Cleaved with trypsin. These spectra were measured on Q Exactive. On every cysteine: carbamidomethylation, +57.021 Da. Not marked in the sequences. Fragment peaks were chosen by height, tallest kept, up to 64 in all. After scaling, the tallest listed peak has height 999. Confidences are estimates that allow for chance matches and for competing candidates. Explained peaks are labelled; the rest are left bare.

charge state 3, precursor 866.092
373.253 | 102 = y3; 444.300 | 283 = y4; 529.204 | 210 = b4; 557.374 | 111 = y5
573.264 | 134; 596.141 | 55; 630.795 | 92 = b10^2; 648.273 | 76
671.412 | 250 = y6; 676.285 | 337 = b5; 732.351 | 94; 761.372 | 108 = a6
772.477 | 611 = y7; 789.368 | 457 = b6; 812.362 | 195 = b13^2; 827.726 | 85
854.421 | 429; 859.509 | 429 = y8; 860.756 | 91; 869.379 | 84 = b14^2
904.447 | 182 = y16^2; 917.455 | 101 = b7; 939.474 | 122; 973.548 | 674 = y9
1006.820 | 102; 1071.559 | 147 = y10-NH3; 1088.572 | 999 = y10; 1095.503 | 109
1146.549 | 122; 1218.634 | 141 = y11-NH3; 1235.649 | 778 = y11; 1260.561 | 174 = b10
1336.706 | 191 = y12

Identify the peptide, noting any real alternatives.
  [-17.0265]-QCKEFIKNDNTFDNSTNIAVVR [high, 99%]

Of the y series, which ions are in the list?
y3, y4, y5, y6, y7, y8, y9, y10, y11, y12 and y16.

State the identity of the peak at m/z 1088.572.
The ion observed at m/z 1088.572 is y10. It represents the last 10 residues (DNSTNIAVVR), charge 1+.